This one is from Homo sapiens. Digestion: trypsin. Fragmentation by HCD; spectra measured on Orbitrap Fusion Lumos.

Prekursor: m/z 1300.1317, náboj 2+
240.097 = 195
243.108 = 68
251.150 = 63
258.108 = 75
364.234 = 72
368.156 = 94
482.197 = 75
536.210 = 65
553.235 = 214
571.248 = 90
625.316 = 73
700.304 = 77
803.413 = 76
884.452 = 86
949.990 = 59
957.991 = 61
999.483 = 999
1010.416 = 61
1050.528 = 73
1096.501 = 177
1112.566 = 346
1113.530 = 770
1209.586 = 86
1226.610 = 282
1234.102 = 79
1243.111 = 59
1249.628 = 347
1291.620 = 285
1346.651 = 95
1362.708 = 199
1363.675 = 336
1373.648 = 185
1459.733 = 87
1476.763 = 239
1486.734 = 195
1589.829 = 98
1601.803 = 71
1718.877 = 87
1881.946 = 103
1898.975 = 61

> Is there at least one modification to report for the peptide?
No.

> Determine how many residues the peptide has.
Length: 21 residues.

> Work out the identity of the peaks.
- 1113.53: y9
- 1226.61: y10 +L
- 1363.68: y11 +H
- 1476.76: y12 +L
- 1589.83: y13 +I
- 1718.88: y14 +E
- 1881.95: y15 +Y
- 1050.53: y17(2+) +AF
- 258.11: b2 +EQ
- 571.25: b5 +QNA
- 1010.42: b8 +FYE
- 1373.65: b11 +ILH
- 1486.73: b12 +L
- 1234.10: b20(2+)
- 1096.50: y9-NH3
- 1209.59: y10-NH3
- 1346.65: y11-NH3
- 1459.73: y12-NH3
- 240.10: b2-H2O
- 368.16: b3-H2O
- 482.20: b4-H2O
- 553.24: b5-H2O
- 700.30: b6-H2O
- 1291.62: prec-NH3(2+)
- 243.11: internal-QN
- 251.15: internal-LH
- 364.23: internal-ILH

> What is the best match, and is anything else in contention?
EQQNAFYEILHLPNLNEEQRN
Posterior probability: 99%
Could also be: none in contention

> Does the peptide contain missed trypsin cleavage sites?
Yes, 1; the enzyme did not cut after R20.